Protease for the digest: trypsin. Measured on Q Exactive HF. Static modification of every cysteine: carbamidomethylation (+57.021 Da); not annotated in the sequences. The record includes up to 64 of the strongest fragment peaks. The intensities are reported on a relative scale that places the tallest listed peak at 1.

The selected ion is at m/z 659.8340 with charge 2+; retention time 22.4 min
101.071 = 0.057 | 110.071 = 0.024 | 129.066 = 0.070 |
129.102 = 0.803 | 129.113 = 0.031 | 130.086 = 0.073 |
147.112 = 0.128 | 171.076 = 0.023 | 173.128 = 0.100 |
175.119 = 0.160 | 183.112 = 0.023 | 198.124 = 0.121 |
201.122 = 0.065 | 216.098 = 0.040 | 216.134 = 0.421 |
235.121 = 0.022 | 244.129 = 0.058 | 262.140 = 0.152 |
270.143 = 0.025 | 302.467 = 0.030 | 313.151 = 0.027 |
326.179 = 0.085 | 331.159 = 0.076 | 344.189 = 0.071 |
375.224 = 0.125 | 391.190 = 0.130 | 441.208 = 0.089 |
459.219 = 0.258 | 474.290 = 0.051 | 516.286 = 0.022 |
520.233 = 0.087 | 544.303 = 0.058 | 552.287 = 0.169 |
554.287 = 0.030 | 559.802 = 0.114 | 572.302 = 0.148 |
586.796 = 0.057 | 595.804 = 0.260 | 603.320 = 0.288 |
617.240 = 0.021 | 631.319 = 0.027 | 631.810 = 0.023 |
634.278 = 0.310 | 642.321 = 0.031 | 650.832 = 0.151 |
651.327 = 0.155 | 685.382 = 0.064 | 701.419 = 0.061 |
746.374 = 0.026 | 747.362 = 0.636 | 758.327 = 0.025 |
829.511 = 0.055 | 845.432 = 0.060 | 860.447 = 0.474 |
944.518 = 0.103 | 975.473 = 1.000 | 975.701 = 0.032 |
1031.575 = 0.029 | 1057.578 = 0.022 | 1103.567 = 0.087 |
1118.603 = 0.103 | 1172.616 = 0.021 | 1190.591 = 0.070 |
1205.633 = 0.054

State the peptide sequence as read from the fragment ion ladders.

Precursor neutral mass is 1317.653 Da (m/z 659.8340, charge state 2+).

y series, C-terminal residue first, counted from water plus a proton (19.018):
y1 175.119: +156.101 = R
y3 391.190: +216.071 = a gap that fits D + T, or E + S (order open)
y4 520.233: +129.043 = E
y5 634.278: +114.045 = N
y6 747.362: +113.084 = L/I
y7 860.447: +113.085 = L/I
y8 975.473: +115.026 = D
y9 1103.567: +128.094 = K
y10 1190.591: +87.024 = S
Final y -> MH+: 128.07 = a gap that fits Q, or A + G (order open)

b series read N-terminus first; origin at a proton (1.007):
b ion 129.066: +128.059 = a gap that fits Q, or A + G (order open)
b ion 216.098: +87.032 = S
b ion 344.189: +128.091 = K
b ion 459.219: +115.030 = D
b ion 572.302: +113.083 = L/I
b ion 685.382: +113.080 = L/I

Together the steps give [128.059]SKDLLNE[216.071]R, with each open stretch written as its mass. Read L as L or I.

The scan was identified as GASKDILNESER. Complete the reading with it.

GA weighs 128.059, for the gap of 128.059.
SE weighs 216.075, for the gap of 216.071.
The whole peptide comes to 1317.652 Da, against 1317.653 measured.

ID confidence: firm, 99%
Labelled peaks:
- a2, 101.07
- b2, 129.07
- imm. R, 129.11
- y1, 175.12
- SK-H2O internal, 198.12
- b3, 216.10
- SK internal, 216.13
- KD internal, 244.13
- SKD-H2O internal, 313.15
- b4-H2O, 326.18
- SKD internal, 331.16
- b4, 344.19
- y3, 391.19
- b5-H2O, 441.21
- b5, 459.22
- y4, 520.23
- y9^2, 552.29
- b6-H2O, 554.29
- b6, 572.30
- y10-H2O^2, 586.80
- y10^2, 595.80
- y11^2, 631.32
- y5, 634.28
- precursor-H2O^2, 650.83
- b7, 685.38
- y6, 747.36
- y7, 860.45
- y8, 975.47
- y9, 1103.57
- y10, 1190.59